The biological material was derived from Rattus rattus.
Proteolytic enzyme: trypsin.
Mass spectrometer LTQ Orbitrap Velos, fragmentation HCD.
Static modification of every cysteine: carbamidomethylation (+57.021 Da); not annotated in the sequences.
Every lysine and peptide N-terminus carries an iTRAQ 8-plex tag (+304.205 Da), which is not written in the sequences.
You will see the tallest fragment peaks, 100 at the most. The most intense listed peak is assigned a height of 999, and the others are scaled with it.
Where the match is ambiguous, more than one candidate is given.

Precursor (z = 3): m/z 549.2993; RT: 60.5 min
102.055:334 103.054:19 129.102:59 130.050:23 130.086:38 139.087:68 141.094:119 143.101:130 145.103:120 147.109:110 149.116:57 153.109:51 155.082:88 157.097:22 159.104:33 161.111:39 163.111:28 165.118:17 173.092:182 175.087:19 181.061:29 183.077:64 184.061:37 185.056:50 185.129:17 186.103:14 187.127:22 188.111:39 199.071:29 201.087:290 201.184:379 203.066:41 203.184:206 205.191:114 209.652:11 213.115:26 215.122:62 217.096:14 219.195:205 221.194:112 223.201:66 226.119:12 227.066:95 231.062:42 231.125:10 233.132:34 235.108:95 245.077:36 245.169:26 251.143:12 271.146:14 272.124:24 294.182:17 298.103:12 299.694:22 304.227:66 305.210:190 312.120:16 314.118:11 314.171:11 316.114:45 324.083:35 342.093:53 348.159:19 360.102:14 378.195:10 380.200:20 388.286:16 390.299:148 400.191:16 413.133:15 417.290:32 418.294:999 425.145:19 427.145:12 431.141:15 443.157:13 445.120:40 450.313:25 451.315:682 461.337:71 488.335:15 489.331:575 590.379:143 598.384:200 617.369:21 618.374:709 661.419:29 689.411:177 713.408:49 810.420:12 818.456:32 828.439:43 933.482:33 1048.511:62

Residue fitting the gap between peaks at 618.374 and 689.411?
The gap comes to 71.037. The residue that fits is alanine (A), residue mass 71.037.

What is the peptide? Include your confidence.
1. LAEAEDDFK (0.99)

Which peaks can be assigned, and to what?
102.055,imm. E
173.092,internal AE-CO
183.077,internal AE-H2O
201.087,internal AE
203.066,internal DD-CO
227.066,internal ED-H2O
231.062,internal DD
245.077,internal ED
272.124,internal AEA
298.103,internal AED-H2O
299.694,y(2)++
305.210,intact tag
316.114,internal AED
342.093,internal EDD-H2O
360.102,internal EDD
390.299,a(1)
418.294,b(1)
431.141,internal AEDD
451.315,y(1)
461.337,a(2)
489.331,b(2)
590.379,a(3)
598.384,y(2)
618.374,b(3)
661.419,a(4)
689.411,b(4)
713.408,y(3)
810.420,y(4)-H2O
818.456,b(5)
828.439,y(4)
933.482,b(6)
1048.511,b(7)

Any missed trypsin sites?
Zero missed sites.

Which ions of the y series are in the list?
y1, y2, y3 and y4.

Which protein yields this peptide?
DnaJ homolog subfamily C member 3 (Dnajc3, Q9R0T3, Rattus norvegicus), residues 121 to 129.